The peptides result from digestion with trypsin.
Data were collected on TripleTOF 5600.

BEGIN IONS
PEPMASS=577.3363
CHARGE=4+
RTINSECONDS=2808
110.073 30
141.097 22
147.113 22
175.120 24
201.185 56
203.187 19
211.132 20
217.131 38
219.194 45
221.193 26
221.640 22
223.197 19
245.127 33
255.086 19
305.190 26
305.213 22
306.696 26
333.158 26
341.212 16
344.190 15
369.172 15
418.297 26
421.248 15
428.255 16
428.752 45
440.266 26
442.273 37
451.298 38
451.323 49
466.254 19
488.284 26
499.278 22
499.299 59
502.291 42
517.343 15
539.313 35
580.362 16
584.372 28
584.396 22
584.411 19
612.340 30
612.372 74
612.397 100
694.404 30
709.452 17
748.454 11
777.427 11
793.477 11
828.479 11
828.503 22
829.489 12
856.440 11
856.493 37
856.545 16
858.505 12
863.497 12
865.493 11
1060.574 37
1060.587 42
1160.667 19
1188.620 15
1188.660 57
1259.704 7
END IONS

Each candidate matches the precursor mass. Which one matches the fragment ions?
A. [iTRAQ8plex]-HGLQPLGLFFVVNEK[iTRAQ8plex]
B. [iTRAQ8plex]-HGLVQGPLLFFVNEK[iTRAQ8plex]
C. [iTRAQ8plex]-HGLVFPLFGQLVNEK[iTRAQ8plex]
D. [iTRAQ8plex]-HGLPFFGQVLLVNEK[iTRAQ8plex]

Final answer: D, [iTRAQ8plex]-HGLPFFGQVLLVNEK[iTRAQ8plex]. b and y ions that find a matching peak: 9 for A, 9 for B, 10 for C and 14 for D.

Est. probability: 99%
Explained peaks:
110.07,immonium H
221.64,b1++
305.21,tag ion
306.70,b3++
333.16,int FGQ
428.75,b5++
442.27,b1
451.32,y1
499.30,b2
502.29,b6++
580.36,y2
584.37,a3
612.37,b3
694.40,y3
748.45,b11-H2O++
793.48,y4
828.50,a5
856.49,b5
1060.59,b7
1188.66,b8